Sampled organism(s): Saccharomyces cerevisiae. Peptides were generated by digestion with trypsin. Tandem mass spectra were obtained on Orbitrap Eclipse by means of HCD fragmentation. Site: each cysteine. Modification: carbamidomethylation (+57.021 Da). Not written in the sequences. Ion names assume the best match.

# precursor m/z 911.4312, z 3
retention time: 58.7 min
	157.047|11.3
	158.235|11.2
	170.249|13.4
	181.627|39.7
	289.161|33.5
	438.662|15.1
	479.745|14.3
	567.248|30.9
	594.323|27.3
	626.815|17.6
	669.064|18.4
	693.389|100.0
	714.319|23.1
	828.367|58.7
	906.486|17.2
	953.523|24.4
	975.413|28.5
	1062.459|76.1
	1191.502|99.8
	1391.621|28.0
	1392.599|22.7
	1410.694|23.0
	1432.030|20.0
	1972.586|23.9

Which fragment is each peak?
y2 at 289.161; y4 at 567.248; b5 at 594.323; b11-H2O++ at 626.815; b6 at 693.389; y5 at 714.319; y6 at 828.367; b8 at 953.523; y8 at 1062.459; y9 at 1191.502; y11 at 1391.621; b13-H2O at 1410.694

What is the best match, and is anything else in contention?
LETHLVPYTDTASIESFNFYDNR (high)

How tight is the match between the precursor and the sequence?
The deviation from the calculated m/z of 911.4328 is -1.8 ppm.

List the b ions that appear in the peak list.
b5, b6 and b8.